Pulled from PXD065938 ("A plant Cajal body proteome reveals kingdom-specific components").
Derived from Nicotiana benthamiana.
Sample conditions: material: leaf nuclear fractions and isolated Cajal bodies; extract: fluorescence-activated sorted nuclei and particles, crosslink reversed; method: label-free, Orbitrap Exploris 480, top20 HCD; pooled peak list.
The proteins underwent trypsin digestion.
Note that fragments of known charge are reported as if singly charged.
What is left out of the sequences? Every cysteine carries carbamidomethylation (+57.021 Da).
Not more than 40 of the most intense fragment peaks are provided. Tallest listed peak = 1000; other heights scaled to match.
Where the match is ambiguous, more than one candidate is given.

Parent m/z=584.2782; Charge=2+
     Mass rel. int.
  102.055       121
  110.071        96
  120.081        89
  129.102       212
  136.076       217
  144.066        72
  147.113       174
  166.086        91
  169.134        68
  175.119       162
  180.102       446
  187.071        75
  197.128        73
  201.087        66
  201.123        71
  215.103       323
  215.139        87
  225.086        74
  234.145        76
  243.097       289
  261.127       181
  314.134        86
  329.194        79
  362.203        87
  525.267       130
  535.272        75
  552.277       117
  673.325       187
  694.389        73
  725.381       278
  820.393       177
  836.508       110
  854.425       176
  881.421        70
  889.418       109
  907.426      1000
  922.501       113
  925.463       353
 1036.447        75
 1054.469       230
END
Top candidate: IM[Oxidation]SFSQEGPR
Certainty: very strong, 99%
Close rivals: none in contention
Modifications: oxidation on M2; Formula: C49H78N14O17S; Error: +2.4 ppm; Cleavages seen: 6 of 9; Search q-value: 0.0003; Neutral mass: 1166.542 Da
Interpreted peaks:
m/z 175.119: y1
m/z 329.194: y3
m/z 673.325: y6
m/z 820.393: y7
m/z 907.426: y8
m/z 1054.469: y9
m/z 261.127: b2
m/z 889.418: y8-H2O
m/z 1036.447: y9-H2O
m/z 197.128: b2-CH4SO
m/z 552.277: prec-CH4SO++
m/z 102.055: E immonium
m/z 120.081: F immonium